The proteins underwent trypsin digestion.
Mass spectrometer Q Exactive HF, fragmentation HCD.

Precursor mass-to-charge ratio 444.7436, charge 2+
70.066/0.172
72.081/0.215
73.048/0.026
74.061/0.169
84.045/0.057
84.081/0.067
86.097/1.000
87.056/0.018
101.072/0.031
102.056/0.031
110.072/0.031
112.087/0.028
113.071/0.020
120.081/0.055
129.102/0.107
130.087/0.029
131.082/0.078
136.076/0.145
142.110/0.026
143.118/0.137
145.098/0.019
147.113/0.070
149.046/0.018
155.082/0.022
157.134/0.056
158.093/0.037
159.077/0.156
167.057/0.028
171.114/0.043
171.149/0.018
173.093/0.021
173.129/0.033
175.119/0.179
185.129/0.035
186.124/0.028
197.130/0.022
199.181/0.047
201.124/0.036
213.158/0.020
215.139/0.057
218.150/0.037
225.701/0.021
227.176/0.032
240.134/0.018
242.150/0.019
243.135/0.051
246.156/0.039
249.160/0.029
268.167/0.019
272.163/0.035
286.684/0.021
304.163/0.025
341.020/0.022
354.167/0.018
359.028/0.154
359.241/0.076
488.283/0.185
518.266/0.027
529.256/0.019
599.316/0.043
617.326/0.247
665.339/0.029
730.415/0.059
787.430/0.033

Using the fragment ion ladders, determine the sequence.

The precursor has m/z 444.7436 and charge 2+, which gives a neutral mass of 887.473 Da.

From the C-terminus, the y series, with water plus one proton (19.018) as its origin:
y1 175.119: +156.101 = R
y2 246.156: +71.037 = A
y3 359.241: +113.085 = L/I
y4 488.283: +129.042 = E
y5 617.326: +129.043 = E
y6 730.415: +113.089 = L/I
y7 787.430: +57.015 = G
Last y ion to MH+: 101.05 = T

b series (read from the N-terminus; start 1.007, a proton):
b2 159.077: +158.070 = possibly A + S, or G + T
b3 272.163: +113.086 = L/I

Peptide match TGLEELAR; calc. mass 887.471 Da. These steps cannot tell L from I.

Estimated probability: 99%
Identified fragments:
mz,ion
86.097,immonium L/I
617.326,y5
488.283,y4
175.119,y1
74.061,a1
159.077,b2
143.118,GL-CO internal
131.082,a2
359.241,y3
730.415,y6
215.139,LE-CO internal
84.045,immonium E-H2O
157.134,LA-CO internal
243.135,LE internal
171.114,GL internal
599.316,y5-H2O
246.156,y2
158.093,y1-NH3
185.129,LA internal
272.163,b3
787.430,y7
102.056,immonium E
112.087,immonium R-NH3